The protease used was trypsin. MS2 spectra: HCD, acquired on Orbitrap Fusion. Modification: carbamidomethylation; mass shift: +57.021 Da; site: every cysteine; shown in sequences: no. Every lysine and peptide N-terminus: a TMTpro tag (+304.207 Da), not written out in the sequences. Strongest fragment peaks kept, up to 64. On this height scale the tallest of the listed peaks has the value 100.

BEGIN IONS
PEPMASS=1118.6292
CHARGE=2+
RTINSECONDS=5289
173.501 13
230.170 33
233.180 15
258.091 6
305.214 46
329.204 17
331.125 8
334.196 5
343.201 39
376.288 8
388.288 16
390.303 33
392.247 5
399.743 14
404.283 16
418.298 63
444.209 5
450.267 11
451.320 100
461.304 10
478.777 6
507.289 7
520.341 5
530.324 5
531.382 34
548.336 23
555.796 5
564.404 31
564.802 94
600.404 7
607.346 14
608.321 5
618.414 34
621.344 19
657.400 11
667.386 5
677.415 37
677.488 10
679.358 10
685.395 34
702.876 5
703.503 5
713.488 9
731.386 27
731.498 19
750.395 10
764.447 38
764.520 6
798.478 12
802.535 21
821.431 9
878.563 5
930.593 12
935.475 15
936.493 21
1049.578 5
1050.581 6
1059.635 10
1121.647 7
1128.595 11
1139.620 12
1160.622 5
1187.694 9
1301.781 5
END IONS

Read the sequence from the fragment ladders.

The precursor is at m/z 1118.6292, its charge is 2+, and its neutral mass is 2235.244 Da.

y-ion ladder, read starting at the C-terminus, from H2O plus a proton (19.018):
y1 451.320: +432.302 = K(+304.21)
y3 677.415: +226.095 = a gap that could be E + P
y4 764.447: +87.032 = S
y6 936.493: +172.046 = a gap that could be D + G
y7 1049.578: +113.085 = L/I
Whole peptide (MH+) minus the last y ion: 1186.67 = a gap (residues unknown)

b ladder, read from the N-terminal end, beginning with a proton (1.007):
b1 418.298: +417.291 = L/I with the terminal +304.21
b2 531.382: +113.084 = L/I
b3 618.414: +87.032 = S
b4 731.498: +113.084 = L/I
b5 802.535: +71.037 = A
b6 930.593: +128.058 = Q
b7 1059.635: +129.042 = E
b8 1187.694: +128.059 = Q

So far the sequence reads LLSLAQEQL[gap 172.046]S[gap 226.095]K, with masses in place of the unread parts. Leu and Ile weigh the same, so both are written L.

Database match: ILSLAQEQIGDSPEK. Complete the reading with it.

172.046 Da is GD, whose residues add up to 172.048.
226.095 Da is PE, whose residues add up to 226.095.
Peptide mass: 2235.261 Da (calculated).

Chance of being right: 90%
Annotated peaks:
- tag ion, 305.214
- a1, 390.303
- b1, 418.298
- y1, 451.320
- b2, 531.382
- b3-H2O, 600.404
- b3, 618.414
- y3, 677.415
- a4, 703.503
- b4-H2O, 713.488
- b4, 731.498
- y4, 764.447
- b5, 802.535
- b6, 930.593
- y6, 936.493
- y7, 1049.578
- y7 M+1, 1050.581
- b7, 1059.635
- b8, 1187.694